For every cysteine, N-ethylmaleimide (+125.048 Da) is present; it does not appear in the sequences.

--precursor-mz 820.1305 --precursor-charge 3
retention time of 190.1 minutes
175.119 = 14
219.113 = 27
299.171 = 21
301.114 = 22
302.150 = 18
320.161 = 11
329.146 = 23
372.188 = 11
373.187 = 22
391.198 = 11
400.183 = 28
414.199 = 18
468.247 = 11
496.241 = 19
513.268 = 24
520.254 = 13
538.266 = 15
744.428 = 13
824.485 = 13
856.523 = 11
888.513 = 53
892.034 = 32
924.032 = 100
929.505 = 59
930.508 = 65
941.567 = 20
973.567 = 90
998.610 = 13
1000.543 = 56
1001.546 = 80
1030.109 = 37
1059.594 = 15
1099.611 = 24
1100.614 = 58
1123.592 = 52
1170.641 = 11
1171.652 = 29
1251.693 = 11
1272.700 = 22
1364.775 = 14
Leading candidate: VDNALVAGAGLILKPTM[Oxidation]SLQFKR (highly likely)
Modifications: oxidation on M17
Elemental formula: C110H188N30O31S
Theoretical neutral mass: 2457.3778 Da
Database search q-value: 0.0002
Residues the ladder does not order: V1-N3, G8-A9, G10-I12, P15-K22
Identified fragments: 175.119 y1+; 299.171 int NAL; 301.114 int DNA; 329.146 b3+; 372.188 a4+; 400.183 b4+; 414.199 int DNAL; 496.241 b5-NH3+; 513.268 b5+; 824.485 y14++; 888.513 y16++; 892.034 y17-CH4SO++; 924.032 y17++; 941.567 y18-CH4SO++; 973.567 y18++; 1030.109 y19++; 1059.594 y9-CH4SO+; 1123.592 y9+; 1171.652 y22-NH3++; 1251.693 y10+; 1364.775 y11+
Probably co-isolated: FAFTAVAGQAAENVLK, charge 2, m/z 818.94; its peaks: 219.113 b2+; 538.266 b5+; 744.428 y7+; 929.505 y9+; 1000.543 y10+; 1099.611 y11+; 1170.641 y12+

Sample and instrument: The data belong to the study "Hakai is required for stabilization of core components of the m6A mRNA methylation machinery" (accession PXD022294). The sample was taken from Drosophila melanogaster. The sample: strain: S2R+; material: cells; genotype: control knockdown (lacZ dsRNA). Protein digestion was performed with trypsin. How were the spectra acquired? On Q Exactive Plus, using HCD.